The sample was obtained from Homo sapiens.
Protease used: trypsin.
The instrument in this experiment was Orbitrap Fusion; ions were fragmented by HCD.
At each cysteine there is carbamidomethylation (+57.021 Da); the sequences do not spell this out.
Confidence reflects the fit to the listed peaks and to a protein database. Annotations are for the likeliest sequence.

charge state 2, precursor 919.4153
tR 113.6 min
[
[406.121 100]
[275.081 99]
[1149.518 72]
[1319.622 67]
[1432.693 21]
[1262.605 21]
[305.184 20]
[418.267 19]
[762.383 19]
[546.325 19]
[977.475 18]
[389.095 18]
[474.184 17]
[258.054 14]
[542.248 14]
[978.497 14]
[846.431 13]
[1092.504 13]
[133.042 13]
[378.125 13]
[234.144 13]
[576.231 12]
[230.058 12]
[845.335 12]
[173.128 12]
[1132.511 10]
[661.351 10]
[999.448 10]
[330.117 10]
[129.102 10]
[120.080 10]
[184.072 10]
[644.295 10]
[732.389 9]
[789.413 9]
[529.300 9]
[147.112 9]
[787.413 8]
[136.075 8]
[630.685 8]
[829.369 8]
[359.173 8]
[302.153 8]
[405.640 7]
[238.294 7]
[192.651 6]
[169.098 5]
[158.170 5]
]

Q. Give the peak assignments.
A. y1 +K 147.11, y2 +S 234.14, y3 +A 305.18, y4 +L 418.27, y5 +Q 546.33, y6 +D 661.35, y7 +A 732.39, y8 +N 846.43, y9 +M 977.48, y10 +D 1092.50, y11 +G 1149.52, y12 +L 1262.61, y13 +G 1319.62, y14 +L 1432.69, b2 +CN 275.08, b3 +M 406.12, b5 +LG 576.23, y1-H2O 129.10, y5-NH3 529.30, b2-NH3 258.05, b3-NH3 389.10, a1 133.04, a3 378.13, int MLG 302.15, int NML 359.17

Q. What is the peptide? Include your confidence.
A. {"CNMLGLGDMNADQLASK": "confident, 99%"}

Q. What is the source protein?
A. ATPase GET3 (GET3, O43681), residues 205 to 221.

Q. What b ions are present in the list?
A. b2, b3 and b5.